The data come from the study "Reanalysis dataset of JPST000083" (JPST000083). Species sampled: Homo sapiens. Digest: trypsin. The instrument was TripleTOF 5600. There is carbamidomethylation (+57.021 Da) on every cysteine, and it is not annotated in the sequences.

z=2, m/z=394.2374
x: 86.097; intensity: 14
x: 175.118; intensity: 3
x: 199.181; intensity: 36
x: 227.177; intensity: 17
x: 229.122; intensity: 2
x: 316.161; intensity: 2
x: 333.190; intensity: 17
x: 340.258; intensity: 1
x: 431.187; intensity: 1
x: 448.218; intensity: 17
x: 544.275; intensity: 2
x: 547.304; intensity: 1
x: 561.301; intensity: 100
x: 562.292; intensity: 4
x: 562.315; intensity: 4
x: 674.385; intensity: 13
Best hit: LILDSAR
Probability correct: 99%
Modified residues: none | Formula: C34H62N10O11 | Calculated mass: 786.4600 Da | Precursor error: +0.4 ppm | Bonds covered: 5 of 6 | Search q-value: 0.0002 | Species: Homo sapiens | Precursor neutral mass: 786.460 Da | Order not shown by the fragments: S5-A6
Assignments:
x: 86.097; intensity: 14; assignment: imm(L/I)
x: 175.118; intensity: 3; assignment: y1+
x: 199.181; intensity: 36; assignment: a2+
x: 227.177; intensity: 17; assignment: b2+
x: 229.122; intensity: 2; assignment: n/a
x: 316.161; intensity: 2; assignment: y3-NH3+
x: 333.190; intensity: 17; assignment: y3+
x: 340.258; intensity: 1; assignment: b3+
x: 431.187; intensity: 1; assignment: y4-NH3+
x: 448.218; intensity: 17; assignment: y4+
x: 544.275; intensity: 2; assignment: y5-NH3+
x: 547.304; intensity: 1; assignment: n/a
x: 561.301; intensity: 100; assignment: y5+
x: 562.292; intensity: 4; assignment: n/a
x: 562.315; intensity: 4; assignment: n/a
x: 674.385; intensity: 13; assignment: y6+